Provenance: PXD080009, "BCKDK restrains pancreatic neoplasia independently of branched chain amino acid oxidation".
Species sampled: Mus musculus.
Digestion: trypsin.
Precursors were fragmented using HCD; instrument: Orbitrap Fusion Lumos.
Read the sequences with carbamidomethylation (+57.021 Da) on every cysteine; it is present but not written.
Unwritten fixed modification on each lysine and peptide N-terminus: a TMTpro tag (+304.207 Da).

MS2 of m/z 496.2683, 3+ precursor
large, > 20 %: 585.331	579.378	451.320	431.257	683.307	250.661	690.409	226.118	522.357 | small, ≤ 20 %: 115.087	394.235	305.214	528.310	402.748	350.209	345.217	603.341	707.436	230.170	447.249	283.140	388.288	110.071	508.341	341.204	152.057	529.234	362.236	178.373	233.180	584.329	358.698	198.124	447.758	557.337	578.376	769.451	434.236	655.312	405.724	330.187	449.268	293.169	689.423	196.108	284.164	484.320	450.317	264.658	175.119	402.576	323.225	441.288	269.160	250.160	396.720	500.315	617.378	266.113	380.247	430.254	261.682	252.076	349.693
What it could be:
1. GS[+79.9663]PGPQGAK: 99%
Precursor mass error: -0.5 ppm | Bond coverage: 8 of 8 | Observed mass: 1485.783 Da
Annotation: 198.124 internal PQ-CO | 226.118 internal PQ | 261.682 y2++ | 283.140 internal GPQ | 305.214 whole tag | 362.236 b1 | 394.235 y5-NH3++ | 402.748 y5++ | 431.257 y6++ | 451.320 y1 | 522.357 y2 | 528.310 b3-H3PO4 | 529.234 b2 | 579.378 y3 | 585.331 b4-H3PO4 | 655.312 a4 | 683.307 b4 | 689.423 y4-H2O | 690.409 y4-NH3 | 707.436 y4